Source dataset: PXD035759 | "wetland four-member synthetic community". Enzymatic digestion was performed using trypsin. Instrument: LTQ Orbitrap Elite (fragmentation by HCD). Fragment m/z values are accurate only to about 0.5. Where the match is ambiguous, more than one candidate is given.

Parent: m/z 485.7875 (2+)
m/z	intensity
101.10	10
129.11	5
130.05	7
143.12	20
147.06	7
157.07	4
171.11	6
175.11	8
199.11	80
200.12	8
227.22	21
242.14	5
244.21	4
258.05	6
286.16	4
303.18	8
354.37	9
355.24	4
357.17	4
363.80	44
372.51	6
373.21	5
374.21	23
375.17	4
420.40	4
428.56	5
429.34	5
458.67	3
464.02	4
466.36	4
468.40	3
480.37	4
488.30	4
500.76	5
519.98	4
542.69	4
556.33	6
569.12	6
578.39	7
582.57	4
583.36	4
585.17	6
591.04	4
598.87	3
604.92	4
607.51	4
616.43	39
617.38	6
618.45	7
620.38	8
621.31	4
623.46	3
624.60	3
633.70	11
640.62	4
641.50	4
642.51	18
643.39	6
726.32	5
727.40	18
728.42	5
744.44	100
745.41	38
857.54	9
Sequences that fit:
1. LIQELAQR (99%)
Modifications: none
Theoretical neutral mass: 969.5607 Da
Precursor error: -0.3 ppm
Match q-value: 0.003
Protein match: C_GCAxxG_C_C family protein (Ccel_0233, B8I540)
Residues: 86-93
Neutral mass: 969.560 Da
Residues the ladder does not order: none
Fragment matches:
  175.11 y1
  199.11 a2
  227.22 b2
  244.21 y4 2+
  286.16 y2-NH3
  303.18 y2
  363.80 y6-H2O 2+
  374.21 y3
  375.17 y3 13C
  466.36 b4-H2O
  616.43 y5
  617.38 y5 13C
  727.40 y6-NH3
  728.42 y6-NH3 13C
  744.44 y6
  745.41 y6 13C
  857.54 y7